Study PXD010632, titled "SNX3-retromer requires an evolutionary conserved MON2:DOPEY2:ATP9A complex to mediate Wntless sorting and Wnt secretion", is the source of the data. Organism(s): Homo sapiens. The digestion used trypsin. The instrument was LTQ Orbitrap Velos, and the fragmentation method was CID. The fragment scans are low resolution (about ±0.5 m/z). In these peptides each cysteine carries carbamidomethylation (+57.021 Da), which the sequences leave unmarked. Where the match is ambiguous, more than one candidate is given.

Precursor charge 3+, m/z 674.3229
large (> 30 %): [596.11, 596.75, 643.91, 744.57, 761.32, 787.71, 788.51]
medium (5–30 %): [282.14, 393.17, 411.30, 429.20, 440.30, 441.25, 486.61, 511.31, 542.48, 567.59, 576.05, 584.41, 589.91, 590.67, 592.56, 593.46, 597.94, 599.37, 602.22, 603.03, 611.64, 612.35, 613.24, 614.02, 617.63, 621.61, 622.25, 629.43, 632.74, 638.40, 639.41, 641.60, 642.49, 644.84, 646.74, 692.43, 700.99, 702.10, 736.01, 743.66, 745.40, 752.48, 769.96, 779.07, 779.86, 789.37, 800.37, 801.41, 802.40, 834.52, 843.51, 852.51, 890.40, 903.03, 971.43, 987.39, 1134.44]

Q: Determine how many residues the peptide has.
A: It contains 18 residues.

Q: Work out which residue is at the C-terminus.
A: R, arginine.

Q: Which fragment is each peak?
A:
| m/z | ion |
|---|---|
| 971.43 | y8 |
| 593.46 | y10^2+ +TI |
| 643.91 | y11^2+ +T |
| 700.99 | y12^2+ +N |
| 744.57 | y13^2+ +S |
| 787.71 | y14^2+ +S |
| 852.51 | y15^2+ +E |
| 903.03 | y16^2+ +T |
| 590.67 | b11^2+ |
| 769.96 | b14^2+ +DED |
| 584.41 | y10-H2O^2+ |
| 779.07 | y14-H2O^2+ |
| 843.51 | y15-H2O^2+ |
| 429.20 | b4-H2O |

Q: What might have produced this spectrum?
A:
1) ESTESSNTTIEDEDVK[Label:2H(4)]AR[Label:13C(6)] [secure]

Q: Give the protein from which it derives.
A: Calcium/calmodulin-dependent protein kinase type II subunit delta (CAMK2D, Q13557), residues 329 to 346.

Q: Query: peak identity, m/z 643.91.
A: The peak at m/z 643.91 is the ion y11^2+, which here means the last 11 residues (TTIEDEDVKAR), charge 2+.

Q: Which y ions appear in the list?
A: y8, y10, y11, y12, y13, y14, y15 and y16.

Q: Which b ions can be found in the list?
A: b11 and b14.